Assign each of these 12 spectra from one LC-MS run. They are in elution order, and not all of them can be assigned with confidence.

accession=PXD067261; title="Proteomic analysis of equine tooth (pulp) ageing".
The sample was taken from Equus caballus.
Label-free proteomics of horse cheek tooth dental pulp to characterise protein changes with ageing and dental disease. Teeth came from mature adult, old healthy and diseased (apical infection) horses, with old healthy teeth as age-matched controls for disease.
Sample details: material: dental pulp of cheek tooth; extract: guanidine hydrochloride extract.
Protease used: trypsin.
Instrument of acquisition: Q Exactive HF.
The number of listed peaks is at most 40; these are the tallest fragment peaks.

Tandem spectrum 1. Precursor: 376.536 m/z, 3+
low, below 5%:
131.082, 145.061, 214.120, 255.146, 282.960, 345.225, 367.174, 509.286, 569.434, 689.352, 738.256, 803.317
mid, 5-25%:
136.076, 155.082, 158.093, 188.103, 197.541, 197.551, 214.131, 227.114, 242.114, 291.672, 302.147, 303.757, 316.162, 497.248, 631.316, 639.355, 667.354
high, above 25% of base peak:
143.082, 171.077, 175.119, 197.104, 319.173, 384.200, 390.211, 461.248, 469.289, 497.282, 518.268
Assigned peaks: y1 +R 175.119 | y3 +GS 319.173 | y4 +A 390.211 | y5 +A 461.248 | y6 +G 518.268 | y7 +P[Oxidation] 631.316 | y7^2 316.162 | b2 +GR 214.131 | b4 +P[Oxidation]G 384.200 | b5 +L 497.282 | b7 +P[Oxidation]G 667.354 | y1-NH3 158.093 | y3-NH3 302.147 | b2-NH3 197.104 | b4-NH3 367.174 | a5 469.289 | a7 639.355 | internal AA 143.082 | internal GS 145.061 | internal P[Oxidation]G 171.077 | internal P[Oxidation]GA 242.114
Candidate peptides:
1. GRP[Oxidation]GLP[Oxidation]GAAGSR - likely

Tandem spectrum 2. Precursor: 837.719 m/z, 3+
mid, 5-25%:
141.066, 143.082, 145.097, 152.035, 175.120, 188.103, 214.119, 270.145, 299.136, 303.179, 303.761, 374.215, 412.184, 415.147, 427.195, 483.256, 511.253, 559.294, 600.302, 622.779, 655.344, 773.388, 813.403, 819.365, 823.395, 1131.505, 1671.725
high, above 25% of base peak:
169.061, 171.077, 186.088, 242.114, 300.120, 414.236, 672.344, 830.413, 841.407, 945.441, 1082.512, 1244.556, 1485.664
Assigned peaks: no ion series assigned
Candidate peptides: none found

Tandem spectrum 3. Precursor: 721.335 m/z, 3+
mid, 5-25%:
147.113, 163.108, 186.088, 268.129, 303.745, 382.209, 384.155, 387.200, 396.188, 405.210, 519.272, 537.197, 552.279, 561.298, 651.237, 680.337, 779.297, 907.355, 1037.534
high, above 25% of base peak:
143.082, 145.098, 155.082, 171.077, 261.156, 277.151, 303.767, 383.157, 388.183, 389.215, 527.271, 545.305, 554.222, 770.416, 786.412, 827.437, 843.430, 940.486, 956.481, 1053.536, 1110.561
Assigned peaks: y1 +K 147.113 | y3 +GG 261.156 | y4 +Q 389.215 | y6 +GV 545.305 | y8 +PQ 770.416 | y9 +G 827.437 | y10 +P[Oxidation] 940.486 | y11 +P[Oxidation] 1053.536 | y11^2 527.271 | y12 +G 1110.561 | b5 396.188 | b9-NH3 779.297 | b11-NH3 907.355 | internal P[Oxidation]GP 268.129 | internal PQGV 382.209 | internal P[Oxidation]GPD 383.157 | internal PDGN 384.155 | internal P[Oxidation]GPQGV 552.279 | internal P[Oxidation]GPDGN 554.222
Candidate peptides:
1. GAP[Oxidation]GPDGNNGAQGP[Oxidation]P[Oxidation]GPQGVQGGK - long shot
2. GAP[Oxidation]GPDGNNGAQGPP[Oxidation]GP[Oxidation]QGVQGGK - long shot
The site of the modification is ambiguous.

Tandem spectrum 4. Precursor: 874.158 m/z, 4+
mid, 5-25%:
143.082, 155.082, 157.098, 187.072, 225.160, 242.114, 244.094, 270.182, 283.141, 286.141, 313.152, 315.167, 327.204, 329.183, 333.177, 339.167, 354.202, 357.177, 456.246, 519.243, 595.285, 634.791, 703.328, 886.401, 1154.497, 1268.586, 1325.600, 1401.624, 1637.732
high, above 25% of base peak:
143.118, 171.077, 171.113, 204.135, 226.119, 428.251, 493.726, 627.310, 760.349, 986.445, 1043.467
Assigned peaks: y2 +GK 204.135 | y3 +E 333.177 | y5 +GE 519.243 | y7 +PS 703.328 | y8 +G 760.349 | y10 +P[Oxidation]P[Oxidation] 986.445 | y10^2 493.726 | y11 +G 1043.467 | b2 +GL 171.113 | b3 +V 270.182 | b4 +G 327.204 | b5 +E 456.246 | y3-H2O 315.167 | y12-NH3 1154.497 | a2 143.118 | a5 428.251 | internal AA 143.082 | internal GP 155.082 | internal VG 157.098 | internal P[Oxidation]G 171.077 | internal GE 187.072 | internal P[Oxidation]Q 242.114 | internal VGE 286.141 | internal P[Oxidation]GAA 313.152
Candidate peptides:
1. GLVGEP[Oxidation]GP[Oxidation]AGSKGESGNKGEP[Oxidation]GAAGP[Oxidation]QGP[Oxidation]P[Oxidation]GPSGEEGK - long shot

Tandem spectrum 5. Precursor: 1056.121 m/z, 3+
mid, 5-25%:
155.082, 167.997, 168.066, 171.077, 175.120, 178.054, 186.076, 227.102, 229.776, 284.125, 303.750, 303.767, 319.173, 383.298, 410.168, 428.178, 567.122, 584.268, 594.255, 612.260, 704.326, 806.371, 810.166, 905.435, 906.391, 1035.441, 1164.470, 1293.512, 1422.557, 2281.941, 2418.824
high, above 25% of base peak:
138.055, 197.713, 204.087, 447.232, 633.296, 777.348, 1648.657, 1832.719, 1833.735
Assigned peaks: y1 +R 175.120 | y3 +SG 319.173 | y5 +GA 447.232 | y7 +GE 633.296 | y9 +GS 777.348 | y10 +E 906.391 | y11 +E 1035.441 | y12 +E 1164.470 | y13 +E 1293.512 | y14 +E 1422.557 | y16 +PE 1648.657 | y18 +PS 1832.719 | b8 806.371 | b9 +V 905.435 | internal PG 155.082 | internal PE 227.102 | internal PGE 284.125 | internal PGEGS 428.178 | y18 isotope 1833.735
Candidate peptides:
1. VGFSQSEAVPGEGSPSPEEEEEEGSGEGASGR picked at isotope +2 - very likely
Source protein: Periaxin (PRX, A0A3Q2I4C1)
Stretches of unproven order: V1-A8, P10-S14, P15-S16, P17-E18, G24-S25, G26-E27, G28-A29, S30-G31

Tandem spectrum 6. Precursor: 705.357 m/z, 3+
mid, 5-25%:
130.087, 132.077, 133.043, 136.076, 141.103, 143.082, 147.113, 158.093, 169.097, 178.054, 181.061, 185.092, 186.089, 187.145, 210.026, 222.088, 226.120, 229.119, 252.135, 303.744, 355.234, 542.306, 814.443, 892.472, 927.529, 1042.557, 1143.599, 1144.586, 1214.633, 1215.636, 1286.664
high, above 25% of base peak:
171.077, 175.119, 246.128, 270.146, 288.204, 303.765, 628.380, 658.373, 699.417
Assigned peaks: y1 +R 175.119 | y2 +L 288.204 | y5 +PKD 628.380 | y6 +A 699.417 | y7 +D 814.443 | y8 +L 927.529 | y9 +D 1042.557 | y10 +T 1143.599 | y11 +A 1214.633 | y1-NH3 158.093 | internal PA-CO 141.103 | internal AA 143.082 | internal PA 169.097 | internal NA 186.089 | internal DL 229.119 | internal PAT-H2O 252.135 | internal PAT 270.146 | y11 isotope 1215.636
Candidate peptides:
1. ESDPATINAATDLDAPKDLR picked at isotope +1 - very likely
Source protein: Tenascin (TNC, A0A3Q2HD92)
Stretches of unproven order: E1-A9, P16-D18

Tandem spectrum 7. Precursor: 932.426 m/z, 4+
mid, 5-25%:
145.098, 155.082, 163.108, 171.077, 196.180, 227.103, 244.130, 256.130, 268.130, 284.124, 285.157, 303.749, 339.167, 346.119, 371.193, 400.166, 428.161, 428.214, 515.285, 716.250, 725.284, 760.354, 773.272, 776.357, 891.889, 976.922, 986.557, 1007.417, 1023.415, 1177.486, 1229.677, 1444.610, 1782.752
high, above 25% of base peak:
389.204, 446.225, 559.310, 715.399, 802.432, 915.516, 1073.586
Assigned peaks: y3 +P[Oxidation]EK 389.204 | y4 +G 446.225 | y5 +I 559.310 | y7 +GV 715.399 | y8 +S 802.432 | y9 +I 915.516 | y10 +A 986.557 | y11 +S 1073.586 | y13 +GV 1229.677 | b8 725.284 | b11 +P[Oxidation]GQ 1023.415 | b13 +PG 1177.486 | b16 +PP[Oxidation]G 1444.610 | b20^2 891.889 | b22^2 +P[Oxidation]G 976.922 | y3-H2O 371.193 | y4-H2O 428.214 | internal PG 155.082 | internal P[Oxidation]G 171.077 | internal GVS 244.130 | internal GPP[Oxidation] 268.130 | internal P[Oxidation]GP[Oxidation] 284.124 | internal GAGV 285.157 | internal P[Oxidation]PGA 339.167 | internal C[Carbamidomethyl]GAG 346.119 | internal P[Oxidation]GPC[Carbamidomethyl] 428.161
Candidate peptides:
1. GSEGSP[Oxidation]GHP[Oxidation]GQPGPP[Oxidation]GP[Oxidation]PGAP[Oxidation]GPC[Carbamidomethyl]C[Carbamidomethyl]GAGVSAISGVIGP[Oxidation]EK - long shot
2. GSEGSP[Oxidation]GHP[Oxidation]GQPGP[Oxidation]PGPP[Oxidation]GAP[Oxidation]GPC[Carbamidomethyl]C[Carbamidomethyl]GAGVSAISGVIGP[Oxidation]EK - long shot
The site of the modification is ambiguous.

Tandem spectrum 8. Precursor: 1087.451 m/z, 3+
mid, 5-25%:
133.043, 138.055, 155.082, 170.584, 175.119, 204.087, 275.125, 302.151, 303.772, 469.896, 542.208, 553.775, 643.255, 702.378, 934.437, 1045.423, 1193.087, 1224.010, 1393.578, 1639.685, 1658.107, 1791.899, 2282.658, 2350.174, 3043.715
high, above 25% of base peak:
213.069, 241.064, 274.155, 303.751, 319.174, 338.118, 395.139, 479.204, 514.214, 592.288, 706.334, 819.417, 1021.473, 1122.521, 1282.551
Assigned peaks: y1 +R 175.119 | y3 +GS 319.174 | y4 +C[Carbamidomethyl] 479.204 | y5 +L 592.288 | y6 +N 706.334 | y7 +I 819.417 | y8 +D 934.437 | y9 +S 1021.473 | y10 +T 1122.521 | y11 +C[Carbamidomethyl] 1282.551 | y14 +NNE 1639.685 | b2 +C[Pyro-carbamidomethyl]P 241.064 | b3 +P 338.118 | b4 +G 395.139 | b5 +F 542.208 | b6 +T 643.255 | b9 +QHH 1045.423 | y12-H2O 1393.578 | b9-H2O^2 514.214 | a2 213.069 | internal PG 155.082 | internal HH 275.125 | internal PGF 302.151 | immonium C(cam) 133.043
Candidate peptides:
1. C[Pyro-carbamidomethyl]PPGFTQHHTSC[Carbamidomethyl]IDNNEC[Carbamidomethyl]TSDINLC[Carbamidomethyl]GSR - likely

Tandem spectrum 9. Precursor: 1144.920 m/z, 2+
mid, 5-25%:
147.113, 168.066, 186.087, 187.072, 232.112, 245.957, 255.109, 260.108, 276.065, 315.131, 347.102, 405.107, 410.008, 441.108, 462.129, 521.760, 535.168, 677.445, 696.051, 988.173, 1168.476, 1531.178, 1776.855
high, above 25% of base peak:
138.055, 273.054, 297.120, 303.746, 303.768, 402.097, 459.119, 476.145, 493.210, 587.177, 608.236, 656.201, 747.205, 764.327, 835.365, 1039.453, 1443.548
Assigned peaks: y1 +K 147.113 | y4 +C[Carbamidomethyl]GE 493.210 | y5 +D 608.236 | y7 +GV 764.327 | y8 +A 835.365 | y10 +GF 1039.453 | y13 +C[Carbamidomethyl]DE 1443.548 | b2 +C[Pyro-carbamidomethyl]E 273.054 | b3 +E 402.097 | b4 +G 459.119 | b5 +Q 587.177 | b6 +C[Carbamidomethyl] 747.205 | b4-H2O 441.108 | internal GQ 186.087 | internal EG 187.072 | internal C[Carbamidomethyl]V-CO 232.112 | internal C[Carbamidomethyl]V 260.108 | internal C[Carbamidomethyl]D 276.065 | internal EGQ-H2O 297.120 | internal EGQ 315.131 | internal C[Carbamidomethyl]GE 347.102 | internal C[Carbamidomethyl]DE 405.107 | internal C[Carbamidomethyl]DEG 462.129 | internal C[Carbamidomethyl]VC[Carbamidomethyl]D 535.168
Candidate peptides:
1. C[Pyro-carbamidomethyl]EEGQC[Carbamidomethyl]VC[Carbamidomethyl]DEGFAGVDC[Carbamidomethyl]GEK - likely

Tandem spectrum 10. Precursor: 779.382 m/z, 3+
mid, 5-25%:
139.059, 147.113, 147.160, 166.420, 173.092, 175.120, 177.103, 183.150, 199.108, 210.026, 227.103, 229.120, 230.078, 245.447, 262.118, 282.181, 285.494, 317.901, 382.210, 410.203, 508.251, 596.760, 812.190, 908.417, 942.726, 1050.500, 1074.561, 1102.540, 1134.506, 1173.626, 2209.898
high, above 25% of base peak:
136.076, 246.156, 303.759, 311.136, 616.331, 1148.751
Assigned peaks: y1 +R 175.120 | y2 +A 246.156 | y4 +FD 508.251 | y8 908.417 | y10 +PE 1134.506 | b2 +LD 229.120 | b9 1102.540 | a9 1074.561
Candidate peptides:
1. LDNEFDRLVVPEADVDFDAR picked at isotope +1 - very likely
Stretches of unproven order: L1-D2, N3-V9, P11-E12, A13-D16, F17-D18

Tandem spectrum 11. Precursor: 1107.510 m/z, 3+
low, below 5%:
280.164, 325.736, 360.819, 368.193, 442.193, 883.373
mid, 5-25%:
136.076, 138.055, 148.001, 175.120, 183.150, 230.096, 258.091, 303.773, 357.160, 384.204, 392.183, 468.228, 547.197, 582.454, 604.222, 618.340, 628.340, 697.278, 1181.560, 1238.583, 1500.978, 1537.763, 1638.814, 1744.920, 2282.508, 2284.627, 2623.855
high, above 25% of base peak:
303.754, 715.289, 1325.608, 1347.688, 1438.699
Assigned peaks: y1 +R 175.120 | y5 618.340 | y12 1347.688 | b8 715.289 | b8-H2O 697.278 | internal PC[Carbamidomethyl]V 357.160 | internal PC[Carbamidomethyl]PL 468.228 | internal PC[Carbamidomethyl]VSC[Carbamidomethyl] 604.222
Candidate peptides:
1. SGSEDPAAPC[Carbamidomethyl]VSC[Carbamidomethyl]PC[Carbamidomethyl]PLSVPSNNFAVGC[Carbamidomethyl]ILR picked at isotope +2 - toss-up

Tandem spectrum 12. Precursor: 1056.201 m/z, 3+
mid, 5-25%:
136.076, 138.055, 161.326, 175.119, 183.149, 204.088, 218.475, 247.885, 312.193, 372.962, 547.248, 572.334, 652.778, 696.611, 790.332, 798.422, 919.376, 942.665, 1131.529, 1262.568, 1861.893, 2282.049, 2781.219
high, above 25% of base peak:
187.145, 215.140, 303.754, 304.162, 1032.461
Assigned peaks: y1 +R 175.119 | y2 +E 304.162 | y5 +AGD 547.248 | y7 +NE 790.332 | y8 +E 919.376 | y9 +I 1032.461 | y10 +V 1131.529 | y11 +M 1262.568 | b2 +TI 215.140 | a2 187.145 | internal TPL 312.193
Candidate peptides:
1. TILQM[Oxidation]SLDHHIVTPLTSMVIENEAGDER picked at isotope +1 - toss-up
2. TILQMSLDHHIVTP[Oxidation]LTSMVIENEAGDER picked at isotope +1 - long shot
The site of the modification is ambiguous.
Source protein: Inter-alpha-trypsin inhibitor heavy chain 2 (ITIH2, F7DAF6)